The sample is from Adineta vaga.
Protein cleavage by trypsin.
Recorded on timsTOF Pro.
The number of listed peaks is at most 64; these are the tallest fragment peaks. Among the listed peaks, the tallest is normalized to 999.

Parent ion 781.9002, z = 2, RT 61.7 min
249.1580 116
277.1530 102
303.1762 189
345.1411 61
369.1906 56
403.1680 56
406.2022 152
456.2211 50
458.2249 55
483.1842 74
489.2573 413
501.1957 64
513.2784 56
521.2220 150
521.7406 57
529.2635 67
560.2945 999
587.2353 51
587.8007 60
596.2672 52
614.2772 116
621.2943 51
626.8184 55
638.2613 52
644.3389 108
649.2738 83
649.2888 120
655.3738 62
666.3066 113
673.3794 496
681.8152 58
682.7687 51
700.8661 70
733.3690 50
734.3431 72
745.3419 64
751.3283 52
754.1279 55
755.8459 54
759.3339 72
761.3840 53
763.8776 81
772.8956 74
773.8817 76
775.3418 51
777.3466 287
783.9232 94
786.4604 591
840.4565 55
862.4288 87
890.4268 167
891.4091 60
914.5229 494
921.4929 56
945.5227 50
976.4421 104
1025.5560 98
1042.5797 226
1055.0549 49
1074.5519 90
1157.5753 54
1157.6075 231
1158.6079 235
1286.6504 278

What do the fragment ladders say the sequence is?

The neutral mass of the precursor (m/z 781.9002, 2+) is 1561.786 Da.

Reading from the C-terminal end, the y series starts at water plus a proton (19.018):
y2 303.1762: +284.1584 = a gap that fits Q + R (order open)
y3 489.2573: +186.0811 = W
y4 560.2945: +71.0372 = A
y5 673.3794: +113.0849 = L/I
y6 786.4604: +113.0810 = L/I
y7 914.5229: +128.0625 = Q
y8 1042.5797: +128.0568 = Q
y9 1157.6075: +115.0278 = D
y10 1286.6504: +129.0429 = E
MH+ - last y ion: 276.14 = a gap that fits L/I + Y (order open)

The b ladder begins at 1.007 (a proton) and is read from the N-terminus:
b2 277.1530: +276.1457 = a gap that fits L/I + Y (order open)
b3 406.2022: +129.0492 = E
b4 521.2220: +115.0198 = D
b5 649.2888: +128.0668 = Q
b6 777.3466: +128.0578 = Q
b7 890.4268: +113.0802 = L/I
b9 1074.5519: +184.1251 = a gap that fits A + L/I (order open)
The gap from the last b ion to the whole peptide (MH+, less water) is 470.23, which corresponds to an unassigned stretch

Together the steps give <gap 276.1457>EDQQLLAW<gap 284.1584>, with each open stretch written as its mass. L is written for L/I.

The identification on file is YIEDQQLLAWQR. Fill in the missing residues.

276.1457: YI, 276.147 by calculation
284.1584: QR, 284.160 by calculation
Total: 1561.789 Da calculated, 1561.786 Da from the precursor.

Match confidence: 0.99
Labelled peaks: 249.1580 a2; 277.1530 b2; 303.1762 y2; 406.2022 b3; 489.2573 y3; 501.1957 int(EDQQ); 513.2784 y8-NH3++; 521.2220 b4; 560.2945 y4; 649.2888 b5; 673.3794 y5; 759.3339 b6-H2O; 772.8956 precursor-H2O++; 777.3466 b6; 786.4604 y6; 862.4288 a7; 890.4268 b7; 914.5229 y7; 1025.5560 y8-NH3; 1042.5797 y8; 1074.5519 b9; 1157.6075 y9; 1158.6079 y9 iso1; 1286.6504 y10